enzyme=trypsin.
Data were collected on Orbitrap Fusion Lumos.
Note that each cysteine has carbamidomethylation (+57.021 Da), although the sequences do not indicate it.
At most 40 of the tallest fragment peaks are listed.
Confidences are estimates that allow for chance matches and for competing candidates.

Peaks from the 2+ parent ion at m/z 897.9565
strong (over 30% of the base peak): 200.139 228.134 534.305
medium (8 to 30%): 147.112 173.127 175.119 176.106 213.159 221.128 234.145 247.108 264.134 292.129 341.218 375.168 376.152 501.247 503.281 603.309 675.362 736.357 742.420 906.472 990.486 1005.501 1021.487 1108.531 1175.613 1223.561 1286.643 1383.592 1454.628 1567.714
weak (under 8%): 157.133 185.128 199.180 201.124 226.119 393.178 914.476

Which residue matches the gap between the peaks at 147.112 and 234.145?
gap=87.033; residue=serine (S); residue mass=87.032

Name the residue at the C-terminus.
Lysine, symbol K.

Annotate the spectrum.
y1 = 147.112, y2 = 234.145, a2 = 264.134, b2 = 292.129, b3-H2O = 375.168, b3-NH3 = 376.152, b3 = 393.178, y6 = 675.362, y9 = 1005.501, b9 = 1021.487, y11 = 1175.613, y12-NH3 = 1286.643

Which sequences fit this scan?
1) QYTVQGICAVNDVISK [very high]

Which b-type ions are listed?
b2, b3 and b9.

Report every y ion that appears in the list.
y1, y2, y6, y9 and y11.

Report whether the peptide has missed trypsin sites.
None.